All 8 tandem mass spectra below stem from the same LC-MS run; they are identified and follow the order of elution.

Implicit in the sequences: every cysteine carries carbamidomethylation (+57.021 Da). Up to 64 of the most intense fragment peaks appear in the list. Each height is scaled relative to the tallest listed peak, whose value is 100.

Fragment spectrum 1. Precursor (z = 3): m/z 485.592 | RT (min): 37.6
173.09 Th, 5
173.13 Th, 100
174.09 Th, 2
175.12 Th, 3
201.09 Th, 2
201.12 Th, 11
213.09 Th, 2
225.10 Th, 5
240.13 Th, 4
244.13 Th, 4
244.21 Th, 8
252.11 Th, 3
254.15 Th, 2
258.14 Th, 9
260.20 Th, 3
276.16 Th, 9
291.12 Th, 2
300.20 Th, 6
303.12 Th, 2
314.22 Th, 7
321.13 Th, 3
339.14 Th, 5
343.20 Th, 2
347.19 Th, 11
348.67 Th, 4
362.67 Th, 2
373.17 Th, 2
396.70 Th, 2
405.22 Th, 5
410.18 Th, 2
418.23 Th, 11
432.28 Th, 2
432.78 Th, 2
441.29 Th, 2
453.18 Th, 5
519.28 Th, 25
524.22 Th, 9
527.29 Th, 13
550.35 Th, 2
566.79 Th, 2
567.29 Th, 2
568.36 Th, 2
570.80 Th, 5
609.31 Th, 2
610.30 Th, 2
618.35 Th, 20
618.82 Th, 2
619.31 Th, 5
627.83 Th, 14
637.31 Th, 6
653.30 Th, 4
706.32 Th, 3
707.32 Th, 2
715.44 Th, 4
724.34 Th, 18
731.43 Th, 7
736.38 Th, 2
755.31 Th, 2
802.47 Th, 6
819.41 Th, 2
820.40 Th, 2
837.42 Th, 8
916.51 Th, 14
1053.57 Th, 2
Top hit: SINSHNALVTAAEK
Match confidence: secure
Alternative assignments: none
Molecular formula: C61H103N19O22; Protein match: F-BAR domain-containing protein (EHI_105210, C4M126); Position in protein: 126-139; Organism: Entamoeba histolytica
Ions assigned: 173.09 -> internal-TA, 173.13 -> a2, 201.09 -> internal-AE, 201.12 -> b2, 225.10 -> internal-SH, 244.13 -> internal-TAA, 252.11 -> internal-HN, 258.14 -> y2-H2O, 276.16 -> y2, 321.13 -> internal-NSH-H2O, 339.14 -> internal-NSH, 343.20 -> internal-VTAA, 347.19 -> y3, 362.67 -> b7 2+, 373.17 -> internal-TAAE, 410.18 -> internal-SHNA, 418.23 -> y4, 453.18 -> internal-NSHN, 519.28 -> y5, 527.29 -> y10 2+, 570.80 -> y11 2+, 618.35 -> y6, 618.82 -> y12-H2O 2+, 619.31 -> y12-NH3 2+, 627.83 -> y12 2+, 653.30 -> b6, 706.32 -> b7-H2O, 707.32 -> b7-NH3, 724.34 -> b7, 731.43 -> y7, 802.47 -> y8, 819.41 -> b8-H2O, 820.40 -> b8-NH3, 837.42 -> b8, 916.51 -> y9, 1053.57 -> y10

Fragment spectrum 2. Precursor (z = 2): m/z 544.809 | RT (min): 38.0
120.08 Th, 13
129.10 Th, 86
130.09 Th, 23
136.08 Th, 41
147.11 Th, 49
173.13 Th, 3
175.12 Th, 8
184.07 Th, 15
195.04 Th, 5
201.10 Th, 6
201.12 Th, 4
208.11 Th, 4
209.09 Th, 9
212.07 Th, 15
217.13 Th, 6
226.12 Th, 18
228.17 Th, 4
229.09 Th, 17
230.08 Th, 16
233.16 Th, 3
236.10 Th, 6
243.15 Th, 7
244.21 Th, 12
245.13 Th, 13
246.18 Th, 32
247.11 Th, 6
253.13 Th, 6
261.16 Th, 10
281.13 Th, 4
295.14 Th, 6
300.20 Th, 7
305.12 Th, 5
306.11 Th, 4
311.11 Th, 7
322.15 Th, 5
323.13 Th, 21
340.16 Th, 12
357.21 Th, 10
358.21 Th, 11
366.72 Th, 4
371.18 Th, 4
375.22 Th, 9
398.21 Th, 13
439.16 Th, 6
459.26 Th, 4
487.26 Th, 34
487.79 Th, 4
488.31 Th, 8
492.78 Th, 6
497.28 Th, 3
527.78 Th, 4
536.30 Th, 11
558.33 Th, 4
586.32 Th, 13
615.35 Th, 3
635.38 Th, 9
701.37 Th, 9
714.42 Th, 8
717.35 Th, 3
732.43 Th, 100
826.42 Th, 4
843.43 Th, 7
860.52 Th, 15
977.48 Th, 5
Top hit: NNKPFIEVK
Match confidence: secure
Alternative assignments: none
Molecular formula: C50H81N13O14; Protein match: Endoplasmic reticulum chaperone BIP (EHI_199590, C4M770); Position in protein: 123-131; Organism: Entamoeba histolytica
Ions assigned: 120.08 -> imm F, 129.10 -> y1-H2O, 130.09 -> y1-NH3, 147.11 -> y1, 201.10 -> a2, 212.07 -> b2-NH3, 217.13 -> internal-PF-CO, 228.17 -> y2-H2O, 229.09 -> b2, 243.15 -> internal-NK, 245.13 -> internal-PF, 246.18 -> y2, 340.16 -> b3-NH3, 357.21 -> y3-H2O, 358.21 -> internal-PFI, 366.72 -> y6 2+, 375.22 -> y3, 487.26 -> internal-PFIE, 487.79 -> y8 2+, 488.31 -> y4, 536.30 -> precursor-NH3 2+, 586.32 -> internal-PFIEV, 635.38 -> y5, 714.42 -> y6-H2O, 732.43 -> y6, 826.42 -> b7-NH3, 843.43 -> b7, 860.52 -> y7
Further peaks fit a co-eluting peptide: YM[+15.9949]QYDSQGFVHNK (3+), giving 261.16 -> y2, 311.11 -> b2, 398.21 -> y3, 439.16 -> b3, 497.28 -> y4, 701.37 -> y6

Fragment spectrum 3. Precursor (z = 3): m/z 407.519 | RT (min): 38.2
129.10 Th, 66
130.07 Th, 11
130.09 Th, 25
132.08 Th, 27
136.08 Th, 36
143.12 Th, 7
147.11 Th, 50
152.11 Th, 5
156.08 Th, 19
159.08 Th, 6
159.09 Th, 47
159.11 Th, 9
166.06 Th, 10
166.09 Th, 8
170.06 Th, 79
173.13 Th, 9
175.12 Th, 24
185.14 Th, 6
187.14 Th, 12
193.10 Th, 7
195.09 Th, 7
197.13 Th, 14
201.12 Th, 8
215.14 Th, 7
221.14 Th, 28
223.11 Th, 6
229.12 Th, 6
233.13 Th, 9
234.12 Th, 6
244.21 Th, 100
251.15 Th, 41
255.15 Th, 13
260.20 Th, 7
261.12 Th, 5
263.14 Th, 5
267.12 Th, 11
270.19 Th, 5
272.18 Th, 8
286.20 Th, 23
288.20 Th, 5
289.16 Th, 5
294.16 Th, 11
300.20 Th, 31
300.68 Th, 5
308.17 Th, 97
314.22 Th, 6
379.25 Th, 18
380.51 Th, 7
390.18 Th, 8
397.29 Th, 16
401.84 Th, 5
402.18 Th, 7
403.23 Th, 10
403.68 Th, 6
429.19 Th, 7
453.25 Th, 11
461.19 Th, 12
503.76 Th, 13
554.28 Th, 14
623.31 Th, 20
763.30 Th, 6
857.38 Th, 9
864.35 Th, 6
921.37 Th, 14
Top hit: WIDM[+15.9949]DHPYK
Match confidence: probable
Alternative assignments: none
Molecular formula: C56H77N13O16S; Protein match: isoleucine--tRNA ligase (EHI_177660, C4LY19); Position in protein: 141-149; Organism: Entamoeba histolytica
Ions assigned: 129.10 -> y1-H2O, 130.09 -> y1-NH3, 136.08 -> imm Y, 147.11 -> y1, 159.09 -> imm W, 272.18 -> a2, 401.84 -> precursor-NH3 3+, 402.18 -> precursor-NH3 3+ 13C, 403.68 -> y6 2+, 429.19 -> y7-CH4SO 2+, 461.19 -> y7 2+, 857.38 -> y7-CH4SO, 921.37 -> y7

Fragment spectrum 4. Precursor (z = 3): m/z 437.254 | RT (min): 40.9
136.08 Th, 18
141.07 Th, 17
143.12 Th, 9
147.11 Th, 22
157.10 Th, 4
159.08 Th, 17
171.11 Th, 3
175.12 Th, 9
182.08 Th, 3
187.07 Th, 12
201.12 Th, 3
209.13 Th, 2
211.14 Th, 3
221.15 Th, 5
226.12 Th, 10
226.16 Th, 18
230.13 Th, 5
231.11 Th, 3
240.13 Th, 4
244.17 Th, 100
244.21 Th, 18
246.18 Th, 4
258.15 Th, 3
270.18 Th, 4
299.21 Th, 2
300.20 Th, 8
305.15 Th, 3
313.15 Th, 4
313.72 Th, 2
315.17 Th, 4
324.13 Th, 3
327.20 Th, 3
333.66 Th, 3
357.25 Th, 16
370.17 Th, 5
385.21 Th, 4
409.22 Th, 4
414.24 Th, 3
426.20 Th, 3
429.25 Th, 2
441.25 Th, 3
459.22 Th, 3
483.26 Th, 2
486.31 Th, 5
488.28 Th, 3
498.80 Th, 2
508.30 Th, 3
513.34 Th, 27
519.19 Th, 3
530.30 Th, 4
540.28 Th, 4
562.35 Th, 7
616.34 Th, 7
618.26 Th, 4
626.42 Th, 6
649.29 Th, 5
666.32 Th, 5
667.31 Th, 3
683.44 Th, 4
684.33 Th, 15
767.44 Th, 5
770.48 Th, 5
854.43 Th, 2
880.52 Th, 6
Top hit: GEKPQSGLGVIPK
Match confidence: secure
Alternative assignments: none
Molecular formula: C58H100N16O18
Ions assigned: 143.12 -> internal-GL-CO, 147.11 -> y1, 157.10 -> internal-GV, 159.08 -> a2, 171.11 -> internal-GL, 187.07 -> b2, 211.14 -> internal-IP, 226.12 -> internal-PQ, 226.16 -> y2-H2O, 240.13 -> internal-EK-H2O, 244.17 -> y2, 258.15 -> internal-EK, 270.18 -> internal-LGV, 305.15 -> b6-H2O 2+, 313.15 -> internal-PQS, 313.72 -> y6 2+, 315.17 -> b3, 327.20 -> internal-GLGV, 333.66 -> b7-H2O 2+, 357.25 -> y3, 370.17 -> internal-PQSG, 441.25 -> internal-KPQS, 483.26 -> internal-EKPQ, 513.34 -> y5, 540.28 -> b5, 562.35 -> y11 2+, 626.42 -> y6, 666.32 -> b7-H2O, 667.31 -> b7-NH3, 683.44 -> y7, 684.33 -> b7, 770.48 -> y8, 854.43 -> b9, 880.52 -> y9-H2O

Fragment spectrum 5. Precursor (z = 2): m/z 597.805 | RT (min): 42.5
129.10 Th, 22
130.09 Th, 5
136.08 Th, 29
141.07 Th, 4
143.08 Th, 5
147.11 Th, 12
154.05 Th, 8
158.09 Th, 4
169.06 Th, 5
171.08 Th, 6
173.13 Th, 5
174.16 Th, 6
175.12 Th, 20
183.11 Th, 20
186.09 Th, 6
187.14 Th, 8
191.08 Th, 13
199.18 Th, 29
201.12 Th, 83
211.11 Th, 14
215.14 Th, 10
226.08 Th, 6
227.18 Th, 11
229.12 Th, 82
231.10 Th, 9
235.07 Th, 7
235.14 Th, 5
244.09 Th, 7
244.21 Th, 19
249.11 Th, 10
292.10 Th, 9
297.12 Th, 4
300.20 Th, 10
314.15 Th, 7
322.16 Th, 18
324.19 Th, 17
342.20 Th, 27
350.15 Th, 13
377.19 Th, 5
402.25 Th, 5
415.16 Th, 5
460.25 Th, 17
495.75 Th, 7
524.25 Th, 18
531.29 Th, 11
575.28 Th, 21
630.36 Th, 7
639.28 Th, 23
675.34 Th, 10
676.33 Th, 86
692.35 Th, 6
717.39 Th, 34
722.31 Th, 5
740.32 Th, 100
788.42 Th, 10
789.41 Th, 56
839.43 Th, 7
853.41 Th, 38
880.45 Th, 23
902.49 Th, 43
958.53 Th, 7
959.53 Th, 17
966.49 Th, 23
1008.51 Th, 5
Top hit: EVLITDTTM[+15.9949]R
Match confidence: secure
Alternative assignments: none
Molecular formula: C49H87N13O19S; Protein match: acetyl-CoA carboxytransferase (EHI_082530, C4M6A4); Position in protein: 624-633; Organism: Entamoeba histolytica
Ions assigned: 158.09 -> y1-NH3, 175.12 -> y1, 187.14 -> internal-IT-CO, 199.18 -> internal-LI-CO, 201.12 -> a2, 211.11 -> b2-H2O, 215.14 -> internal-IT, 227.18 -> internal-LI, 229.12 -> b2, 322.16 -> y2, 324.19 -> b3-H2O, 342.20 -> b3, 460.25 -> y4-CH4SO, 524.25 -> y4, 575.28 -> y5-CH4SO, 639.28 -> y5, 676.33 -> y6-CH4SO, 722.31 -> y6-H2O, 740.32 -> y6, 789.41 -> y7-CH4SO, 853.41 -> y7, 902.49 -> y8-CH4SO, 966.49 -> y8

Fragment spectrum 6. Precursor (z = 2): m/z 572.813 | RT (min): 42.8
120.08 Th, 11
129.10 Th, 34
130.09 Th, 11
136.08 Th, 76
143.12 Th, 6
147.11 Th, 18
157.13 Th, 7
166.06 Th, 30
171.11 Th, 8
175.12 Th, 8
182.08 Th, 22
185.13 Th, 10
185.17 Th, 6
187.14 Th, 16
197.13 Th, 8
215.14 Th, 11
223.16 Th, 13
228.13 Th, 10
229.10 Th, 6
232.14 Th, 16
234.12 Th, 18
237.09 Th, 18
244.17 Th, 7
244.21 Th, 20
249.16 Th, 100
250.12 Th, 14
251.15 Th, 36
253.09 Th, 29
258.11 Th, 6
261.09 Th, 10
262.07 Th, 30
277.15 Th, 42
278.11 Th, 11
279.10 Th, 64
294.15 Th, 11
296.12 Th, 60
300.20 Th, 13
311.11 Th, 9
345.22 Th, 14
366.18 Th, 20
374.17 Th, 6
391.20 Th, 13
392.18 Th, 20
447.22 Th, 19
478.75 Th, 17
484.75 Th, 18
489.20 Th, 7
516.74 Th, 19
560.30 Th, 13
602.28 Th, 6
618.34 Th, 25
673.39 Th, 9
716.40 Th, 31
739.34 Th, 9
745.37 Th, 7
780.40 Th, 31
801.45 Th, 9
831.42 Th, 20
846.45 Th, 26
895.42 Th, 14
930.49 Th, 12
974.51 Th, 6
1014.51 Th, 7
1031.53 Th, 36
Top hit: LTEQLIANDK
Match confidence: probable
Alternative assignments: none
Molecular formula: C49H85N13O18; Protein match: Uncharacterized protein (EHI_015230, C4M0W1); Position in protein: 354-363; Organism: Entamoeba histolytica
Ions assigned: 129.10 -> y1-H2O, 130.09 -> y1-NH3, 147.11 -> y1, 187.14 -> a2, 197.13 -> b2-H2O, 215.14 -> b2, 447.22 -> y4, 560.30 -> y5, 673.39 -> y6, 801.45 -> y7, 930.49 -> y8, 1014.51 -> y9-NH3, 1031.53 -> y9
Further peaks fit a co-eluting peptide: IHDPEFLM[+15.9949]K (2+), giving 251.15 -> b2, 294.15 -> y2, 366.18 -> b3, 739.34 -> b6, 780.40 -> y6, 895.42 -> y7

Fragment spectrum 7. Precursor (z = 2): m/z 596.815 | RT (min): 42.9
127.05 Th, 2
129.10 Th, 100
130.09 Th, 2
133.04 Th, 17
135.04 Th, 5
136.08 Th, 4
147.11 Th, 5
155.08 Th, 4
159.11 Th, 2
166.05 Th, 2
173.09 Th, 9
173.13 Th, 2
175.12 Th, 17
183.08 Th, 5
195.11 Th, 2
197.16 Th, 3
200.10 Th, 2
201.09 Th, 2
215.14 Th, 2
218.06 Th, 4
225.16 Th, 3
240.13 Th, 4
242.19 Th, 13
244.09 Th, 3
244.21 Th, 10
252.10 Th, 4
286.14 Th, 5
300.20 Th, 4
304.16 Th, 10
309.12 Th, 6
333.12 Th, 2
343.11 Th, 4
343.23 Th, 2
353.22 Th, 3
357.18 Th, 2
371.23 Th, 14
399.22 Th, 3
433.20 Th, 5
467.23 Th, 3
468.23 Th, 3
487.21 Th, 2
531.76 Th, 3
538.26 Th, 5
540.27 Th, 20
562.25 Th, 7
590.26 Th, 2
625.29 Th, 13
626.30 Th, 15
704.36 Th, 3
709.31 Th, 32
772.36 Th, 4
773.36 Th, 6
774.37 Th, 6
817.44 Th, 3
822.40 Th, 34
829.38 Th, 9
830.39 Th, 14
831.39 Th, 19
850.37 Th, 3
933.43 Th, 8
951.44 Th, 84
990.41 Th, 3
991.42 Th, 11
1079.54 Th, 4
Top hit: LKEIFEEER
Match confidence: secure
Alternative assignments: none
Molecular formula: C53H85N13O18
Ions assigned: 175.12 -> y1, 225.16 -> b2-NH3, 242.19 -> b2, 304.16 -> y2, 343.23 -> a3, 353.22 -> b3-H2O, 371.23 -> b3, 433.20 -> y3, 531.76 -> y8-NH3 2+, 540.27 -> y8 2+, 562.25 -> y4, 709.31 -> y5, 822.40 -> y6, 933.43 -> y7-H2O, 951.44 -> y7, 1079.54 -> y8
Further peaks fit a co-eluting peptide: EACGFSAYER (2+), giving 201.09 -> b2, 467.23 -> y3, 538.26 -> y4, 625.29 -> y5, 772.36 -> y6, 829.38 -> y7

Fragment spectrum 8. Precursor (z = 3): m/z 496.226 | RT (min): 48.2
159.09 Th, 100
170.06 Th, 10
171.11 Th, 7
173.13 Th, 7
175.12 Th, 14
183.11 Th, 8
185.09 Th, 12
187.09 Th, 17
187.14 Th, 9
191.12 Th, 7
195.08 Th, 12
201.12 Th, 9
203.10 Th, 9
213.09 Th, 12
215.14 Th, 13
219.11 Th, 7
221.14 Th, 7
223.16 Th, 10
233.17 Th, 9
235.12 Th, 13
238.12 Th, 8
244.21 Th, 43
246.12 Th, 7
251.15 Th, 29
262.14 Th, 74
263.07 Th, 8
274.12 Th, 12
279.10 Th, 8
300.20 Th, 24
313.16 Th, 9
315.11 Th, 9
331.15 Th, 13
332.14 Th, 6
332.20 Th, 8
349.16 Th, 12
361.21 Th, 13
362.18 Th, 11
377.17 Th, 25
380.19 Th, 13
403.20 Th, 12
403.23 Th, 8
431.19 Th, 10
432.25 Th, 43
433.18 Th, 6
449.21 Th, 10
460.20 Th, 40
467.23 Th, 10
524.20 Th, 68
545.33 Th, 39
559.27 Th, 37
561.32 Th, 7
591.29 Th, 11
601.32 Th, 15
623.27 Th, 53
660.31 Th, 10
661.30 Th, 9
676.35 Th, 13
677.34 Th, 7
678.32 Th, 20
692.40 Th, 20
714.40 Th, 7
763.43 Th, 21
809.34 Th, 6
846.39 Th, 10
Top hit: NPHLESWVM[+15.9949]DDK
Match confidence: secure
Alternative assignments: none
Molecular formula: C64H95N17O22S; Protein match: 4-alpha-glucanotransferase (EHI_084680, C4M1J9); Position in protein: 780-791; Organism: Entamoeba histolytica
Ions assigned: 159.09 -> imm W, 195.08 -> b2-NH3, 262.14 -> y2, 331.15 -> b3-H2O, 332.14 -> b3-NH3, 349.16 -> b3, 362.18 -> internal-HLE-H2O, 377.17 -> y3, 380.19 -> internal-HLE, 460.20 -> y4-CH4SO, 467.23 -> internal-HLES, 524.20 -> y4, 559.27 -> y5-CH4SO, 591.29 -> b5, 623.27 -> y5, 660.31 -> b6-H2O, 661.30 -> b6-NH3, 678.32 -> b6, 809.34 -> y6, 846.39 -> b7-H2O

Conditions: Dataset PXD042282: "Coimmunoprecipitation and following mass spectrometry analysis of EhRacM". Taxonomy: Entamoeba histolytica HM-1:IMSS. Digested with trypsin. Spectra were acquired on Orbitrap Fusion Lumos.